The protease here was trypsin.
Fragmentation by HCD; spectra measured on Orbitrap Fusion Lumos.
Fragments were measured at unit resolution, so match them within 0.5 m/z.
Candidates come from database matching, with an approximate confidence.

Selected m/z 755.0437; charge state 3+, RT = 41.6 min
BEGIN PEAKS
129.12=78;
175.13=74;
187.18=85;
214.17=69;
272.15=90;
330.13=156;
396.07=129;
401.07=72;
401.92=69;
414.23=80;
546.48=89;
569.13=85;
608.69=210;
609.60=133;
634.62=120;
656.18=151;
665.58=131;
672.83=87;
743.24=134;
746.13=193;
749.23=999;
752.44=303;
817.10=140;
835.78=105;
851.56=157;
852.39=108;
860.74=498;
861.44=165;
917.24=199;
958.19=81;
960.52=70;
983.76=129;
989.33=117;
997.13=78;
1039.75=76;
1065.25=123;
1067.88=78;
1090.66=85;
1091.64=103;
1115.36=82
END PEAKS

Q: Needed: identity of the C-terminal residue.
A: Arginine, i.e. R.

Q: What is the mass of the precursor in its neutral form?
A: Multiplying (m/z − 1.00728) by 3 gives a neutral mass of 2262.109 Da.

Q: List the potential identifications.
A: QGTGSLSESSIPSISDTSTPRR (confident)

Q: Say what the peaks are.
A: y1+ at 175.13 | b5-NH3+ at 414.23 | y11++ at 608.69 | y12++ at 665.58 | b14++ at 672.83 | b8-NH3+ or y14-H2O++ at 743.24 | prec-H2O+++ at 749.23 | y14++ at 752.44 | y15++ at 817.10 | y16-H2O++ at 851.56 | y16++ at 860.74 | y17++ at 917.24 | b20-H2O++ at 958.19 | y18++ at 960.52 | y19++ at 989.33 | y20++ at 1039.75 | y21++ at 1067.88

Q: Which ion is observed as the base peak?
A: The annotation at m/z 749.23 is prec-H2O+++, which stands for the whole peptide after loss of water.

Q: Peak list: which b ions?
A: b14.